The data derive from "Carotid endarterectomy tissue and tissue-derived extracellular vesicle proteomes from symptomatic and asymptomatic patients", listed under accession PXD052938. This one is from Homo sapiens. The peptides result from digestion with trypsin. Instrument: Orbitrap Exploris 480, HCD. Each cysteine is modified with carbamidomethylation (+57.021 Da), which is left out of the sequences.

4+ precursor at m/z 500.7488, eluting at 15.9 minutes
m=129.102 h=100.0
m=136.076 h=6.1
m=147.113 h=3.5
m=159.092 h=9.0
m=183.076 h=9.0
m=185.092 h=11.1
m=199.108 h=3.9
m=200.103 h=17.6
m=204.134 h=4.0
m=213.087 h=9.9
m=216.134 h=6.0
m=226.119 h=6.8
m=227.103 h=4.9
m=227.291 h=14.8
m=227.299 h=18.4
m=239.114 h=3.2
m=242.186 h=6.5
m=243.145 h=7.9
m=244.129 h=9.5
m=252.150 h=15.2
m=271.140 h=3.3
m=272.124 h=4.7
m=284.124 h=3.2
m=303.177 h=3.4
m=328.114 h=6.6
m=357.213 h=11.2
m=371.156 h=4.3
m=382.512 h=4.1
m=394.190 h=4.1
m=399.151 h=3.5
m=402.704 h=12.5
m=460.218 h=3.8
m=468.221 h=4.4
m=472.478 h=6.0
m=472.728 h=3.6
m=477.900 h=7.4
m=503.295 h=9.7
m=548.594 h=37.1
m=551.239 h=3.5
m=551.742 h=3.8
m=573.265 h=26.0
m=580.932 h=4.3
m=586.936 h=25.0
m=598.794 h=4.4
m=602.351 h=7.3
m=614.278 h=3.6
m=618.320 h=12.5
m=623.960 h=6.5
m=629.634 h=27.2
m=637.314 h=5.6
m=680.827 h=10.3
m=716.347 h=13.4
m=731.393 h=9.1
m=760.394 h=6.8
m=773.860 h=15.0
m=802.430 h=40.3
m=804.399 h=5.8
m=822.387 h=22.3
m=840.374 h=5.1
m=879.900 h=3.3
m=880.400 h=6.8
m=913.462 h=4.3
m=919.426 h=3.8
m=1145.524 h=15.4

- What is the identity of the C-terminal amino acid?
  Lysine (K).

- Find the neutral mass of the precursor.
  With 1.00728 as the proton mass, (m/z − 1.00728) × 4 = 1998.966 Da.

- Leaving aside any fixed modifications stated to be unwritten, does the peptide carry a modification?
  No reportable modification.

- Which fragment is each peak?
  {"129.102": "y1-H2O", "147.113": "y1", "159.092": "immonium W", "185.092": "int. DP-CO", "199.108": "int. PE-CO", "213.087": "int. DP", "216.134": "int. SK", "227.103": "int. PE", "242.186": "b2", "243.145": "y4-H2O^2", "244.129": "int. KD", "252.150": "y4^2", "284.124": "int. PDA", "328.114": "int. DPD", "357.213": "b3", "371.156": "int. PDAS", "382.512": "y9^3", "394.190": "y6-NH3^2", "399.151": "int. DPDA", "402.704": "y6^2", "460.218": "y7^2", "472.478": "y16^4", "472.728": "y16^4 iso1", "477.900": "y12^3", "503.295": "y4", "548.594": "y14^3", "573.265": "y9^2", "586.936": "y15^3", "598.794": "b11^2", "618.320": "y5", "629.634": "y16^3", "637.314": "y10^2", "680.827": "y11^2", "716.347": "y12^2", "773.860": "y13^2", "804.399": "y6", "822.387": "y14^2", "879.900": "y15^2", "880.400": "y15^2 iso1", "919.426": "y7", "1145.524": "y9"}

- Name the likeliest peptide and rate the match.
    IKDPDASKPEDWDERAK: 99%